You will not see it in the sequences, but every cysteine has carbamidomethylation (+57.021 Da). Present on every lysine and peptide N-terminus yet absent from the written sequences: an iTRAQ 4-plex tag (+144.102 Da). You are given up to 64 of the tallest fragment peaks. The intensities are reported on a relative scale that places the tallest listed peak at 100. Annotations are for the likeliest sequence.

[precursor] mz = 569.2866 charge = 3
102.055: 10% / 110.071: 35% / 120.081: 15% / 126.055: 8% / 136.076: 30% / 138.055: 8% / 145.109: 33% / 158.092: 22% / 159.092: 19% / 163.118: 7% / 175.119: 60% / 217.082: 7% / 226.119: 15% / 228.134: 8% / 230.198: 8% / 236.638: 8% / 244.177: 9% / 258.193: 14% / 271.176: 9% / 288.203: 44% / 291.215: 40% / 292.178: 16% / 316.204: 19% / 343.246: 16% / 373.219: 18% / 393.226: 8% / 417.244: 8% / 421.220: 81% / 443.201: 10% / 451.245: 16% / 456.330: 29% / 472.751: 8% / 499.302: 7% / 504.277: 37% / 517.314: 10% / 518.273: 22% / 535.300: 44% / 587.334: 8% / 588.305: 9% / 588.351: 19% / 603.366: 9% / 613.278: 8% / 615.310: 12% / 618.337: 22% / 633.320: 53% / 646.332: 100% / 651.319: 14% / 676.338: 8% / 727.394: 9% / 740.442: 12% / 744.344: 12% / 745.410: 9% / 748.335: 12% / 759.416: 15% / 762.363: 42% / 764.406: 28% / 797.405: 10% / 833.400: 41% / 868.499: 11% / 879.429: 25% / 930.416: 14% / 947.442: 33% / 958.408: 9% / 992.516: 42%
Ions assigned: 175.119 y1, 288.203 y2, 417.244 y3, 504.277 y4, 633.320 y5, 762.363 y6, 833.400 y7, 947.442 y8, 292.178 b1, 421.220 b2, 518.273 b3, 646.332 b4, 759.416 b5, 158.092 y1-NH3, 271.176 y2-NH3, 615.310 y5-H2O, 930.416 y8-NH3, 393.226 a2, 618.337 a4, 217.082 internal ES, 226.119 internal PQ, 228.134 internal IN, 102.055 E immonium, 120.081 F immonium, 145.109 cleaved tag
Candidate: FEPQINAEESEIR - 99%
Modified residues: only the fixed ones
Elemental formula: C71[13C]3H116N19[15N]O26
Monoisotopic mass: 1704.8441 Da
Mass error: -3.6 ppm
Share of listed intensity explained: 54%
Bond coverage: 12 of 12
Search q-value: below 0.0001
Source protein: Glycerol kinase (Gk, Q64516)
Location: 493-505
Protein's organism: Mus musculus

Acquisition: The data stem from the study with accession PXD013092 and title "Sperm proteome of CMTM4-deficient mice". Species: Mus musculus. Sample conditions: material: sperm; itraq mix: Cmtm4 knockout and wild type. The enzyme used for digestion was trypsin. Measured on Q Exactive.